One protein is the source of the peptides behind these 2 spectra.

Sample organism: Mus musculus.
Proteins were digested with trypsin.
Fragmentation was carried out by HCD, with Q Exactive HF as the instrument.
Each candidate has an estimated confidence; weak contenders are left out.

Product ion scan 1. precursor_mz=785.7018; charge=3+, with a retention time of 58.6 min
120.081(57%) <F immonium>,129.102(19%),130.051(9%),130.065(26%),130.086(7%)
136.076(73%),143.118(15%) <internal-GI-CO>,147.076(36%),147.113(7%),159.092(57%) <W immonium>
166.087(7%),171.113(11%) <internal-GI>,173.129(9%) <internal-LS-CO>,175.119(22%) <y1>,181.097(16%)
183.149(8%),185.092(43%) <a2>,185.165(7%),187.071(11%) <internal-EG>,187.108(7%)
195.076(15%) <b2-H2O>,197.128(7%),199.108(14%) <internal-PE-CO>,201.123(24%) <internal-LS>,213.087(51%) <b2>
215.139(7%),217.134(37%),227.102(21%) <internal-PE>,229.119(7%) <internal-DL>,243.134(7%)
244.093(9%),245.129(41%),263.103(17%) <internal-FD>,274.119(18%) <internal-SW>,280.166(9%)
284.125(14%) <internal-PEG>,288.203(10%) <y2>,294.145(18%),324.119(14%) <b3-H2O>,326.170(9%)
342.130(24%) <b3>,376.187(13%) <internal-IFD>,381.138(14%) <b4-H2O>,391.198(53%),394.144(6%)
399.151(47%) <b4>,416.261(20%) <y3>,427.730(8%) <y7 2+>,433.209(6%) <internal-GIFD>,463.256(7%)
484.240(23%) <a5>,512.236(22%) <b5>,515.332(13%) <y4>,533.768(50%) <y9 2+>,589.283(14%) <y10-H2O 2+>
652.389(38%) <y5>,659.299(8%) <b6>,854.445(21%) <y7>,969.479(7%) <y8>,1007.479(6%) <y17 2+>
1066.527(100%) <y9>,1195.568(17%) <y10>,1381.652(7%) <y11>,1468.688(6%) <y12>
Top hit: DPEGIFDLSWEPDSDHVQLR [very high, 99%]

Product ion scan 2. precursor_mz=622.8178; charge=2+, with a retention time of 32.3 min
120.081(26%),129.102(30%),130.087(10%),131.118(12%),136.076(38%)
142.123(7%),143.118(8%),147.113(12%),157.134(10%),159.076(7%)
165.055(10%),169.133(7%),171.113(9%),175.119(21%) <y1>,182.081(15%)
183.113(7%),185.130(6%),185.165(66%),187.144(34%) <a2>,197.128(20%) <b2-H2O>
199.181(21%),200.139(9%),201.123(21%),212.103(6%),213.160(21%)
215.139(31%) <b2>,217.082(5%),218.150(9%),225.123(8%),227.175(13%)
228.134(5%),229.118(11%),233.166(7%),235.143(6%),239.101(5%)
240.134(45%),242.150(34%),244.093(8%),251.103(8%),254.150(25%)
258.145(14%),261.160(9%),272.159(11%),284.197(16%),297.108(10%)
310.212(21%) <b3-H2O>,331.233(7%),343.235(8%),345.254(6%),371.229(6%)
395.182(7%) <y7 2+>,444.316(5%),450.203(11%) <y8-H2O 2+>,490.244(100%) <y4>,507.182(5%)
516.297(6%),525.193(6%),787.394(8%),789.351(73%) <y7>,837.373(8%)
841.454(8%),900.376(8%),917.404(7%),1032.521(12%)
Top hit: LTIQPSDPMSR [very high, 99%]

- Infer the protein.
  Cadherin-16 (Cdh16, O88338).

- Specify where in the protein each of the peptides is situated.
  DPEGIFDLSWEPDSDHVQLR (496-515), LTIQPSDPMSR (586-596).

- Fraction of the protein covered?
  Of the 830 residues in the protein, the peptides cover 31, or 4%.